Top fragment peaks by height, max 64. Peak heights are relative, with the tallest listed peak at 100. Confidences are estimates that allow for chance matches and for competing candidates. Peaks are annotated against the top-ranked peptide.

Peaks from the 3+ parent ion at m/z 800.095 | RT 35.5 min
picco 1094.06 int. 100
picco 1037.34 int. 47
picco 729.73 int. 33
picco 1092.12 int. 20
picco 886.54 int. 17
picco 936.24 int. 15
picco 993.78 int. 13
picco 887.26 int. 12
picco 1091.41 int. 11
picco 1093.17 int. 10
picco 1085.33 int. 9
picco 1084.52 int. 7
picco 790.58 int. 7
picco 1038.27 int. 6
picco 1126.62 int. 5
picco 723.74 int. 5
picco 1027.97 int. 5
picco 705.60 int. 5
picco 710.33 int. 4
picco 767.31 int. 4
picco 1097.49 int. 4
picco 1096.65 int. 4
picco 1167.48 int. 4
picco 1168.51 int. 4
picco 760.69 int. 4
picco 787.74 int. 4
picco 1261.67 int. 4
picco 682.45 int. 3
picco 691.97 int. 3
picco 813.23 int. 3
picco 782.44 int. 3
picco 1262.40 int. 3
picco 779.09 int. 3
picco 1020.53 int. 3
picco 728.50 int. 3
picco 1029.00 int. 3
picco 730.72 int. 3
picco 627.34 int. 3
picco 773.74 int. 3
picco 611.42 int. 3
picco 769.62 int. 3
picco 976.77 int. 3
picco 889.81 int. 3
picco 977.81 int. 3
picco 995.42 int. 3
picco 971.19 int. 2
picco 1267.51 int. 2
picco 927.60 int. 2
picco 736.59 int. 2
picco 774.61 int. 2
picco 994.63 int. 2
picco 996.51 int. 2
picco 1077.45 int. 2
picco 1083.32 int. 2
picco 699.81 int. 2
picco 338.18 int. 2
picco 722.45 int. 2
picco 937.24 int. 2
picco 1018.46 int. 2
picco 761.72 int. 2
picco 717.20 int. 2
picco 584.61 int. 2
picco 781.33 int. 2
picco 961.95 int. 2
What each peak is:
- y_5, 611.42
- y_6, 682.45
- y_11, 1167.48
- y_14^2, 705.60
- y_15^2, 769.62
- y_17^2, 886.54
- y_18^2, 936.24
- y_19^2, 993.78
- y_20^2, 1037.34
- y_21^3, 729.73
- b_6, 627.34
- b_22^2, 1126.62
Candidate: VILSDVFSQGGKGGEELAHEVVK (0.99)
Explained intensity: 33% | Backbone bonds with an ion: 11 of 22 | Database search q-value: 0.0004 | Stretches of unproven order: V1-I2, F7-S8, G10-K12, G13-L17, H19-V22

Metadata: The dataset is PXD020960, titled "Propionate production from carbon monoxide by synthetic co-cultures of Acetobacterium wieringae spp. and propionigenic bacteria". The study covers Acetobacterium wieringae and Anaerotignum neopropionicum DSM 3847. Conditions of this sample: strain: Acetobacterium wieringae strain JM + Anaerotignum neopropionicum DSM 3847; material: cell pellet; treatment: carbon monoxide with 20 mM acetate; medium: basal medium with 1 mM formate, 0.1 g/L yeast extract, 20 mM acetate, CO/N2/CO2 (50:30:20) headspace; time: day 4; extract: SDS lysate, in-gel trypsin digest; fraction: gel slice 2. The proteins were cleaved with trypsin. Instrument: LTQ Orbitrap (fragmentation by CID). Fragment m/z values are accurate only to about 0.5.